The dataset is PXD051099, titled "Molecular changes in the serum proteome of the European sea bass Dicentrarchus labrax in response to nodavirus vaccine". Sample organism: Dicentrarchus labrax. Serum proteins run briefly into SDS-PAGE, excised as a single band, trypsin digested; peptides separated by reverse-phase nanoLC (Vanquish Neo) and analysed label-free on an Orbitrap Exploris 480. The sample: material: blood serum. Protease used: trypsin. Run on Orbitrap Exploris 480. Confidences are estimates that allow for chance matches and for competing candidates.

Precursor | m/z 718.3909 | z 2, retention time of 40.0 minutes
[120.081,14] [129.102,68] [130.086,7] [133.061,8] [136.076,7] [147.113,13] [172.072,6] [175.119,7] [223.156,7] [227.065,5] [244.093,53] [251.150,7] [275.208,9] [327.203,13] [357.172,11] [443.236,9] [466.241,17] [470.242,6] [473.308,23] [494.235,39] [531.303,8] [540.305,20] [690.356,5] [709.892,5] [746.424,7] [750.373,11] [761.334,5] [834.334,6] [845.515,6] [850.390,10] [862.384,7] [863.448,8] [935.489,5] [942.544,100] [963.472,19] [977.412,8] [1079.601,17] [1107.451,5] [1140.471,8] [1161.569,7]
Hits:
1. DQIHPVC(cam)LPTKK (confidence 0.99)
Molecular formula: C63H106N18O18S
Bond coverage: 8 of 11
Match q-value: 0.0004
From protein: Prothrombin (f2, A0A8C4GZK5)
Location: 470-481
Taxon: Dicentrarchus labrax
Peptide ends: one end was not made by the enzyme
Stretches of unproven order: D1-Q2, P5-V6, P9-T10
Peaks accounted for:
147.11: y1
275.21: y2
473.31: y4
746.42: y6
942.54: y8
1079.60: y9
540.31: y9(2+)
244.09: b2
357.17: b3
494.24: b4
690.36: b6
850.39: b7
963.47: b8
1161.57: b10
129.10: y1-18
130.09: y1-17
531.30: y9-18(2+)
227.07: b2-17
466.24: a4
223.16: internal IH-28
251.15: internal IH
327.20: internal PTK
470.24: internal PVC(cam)L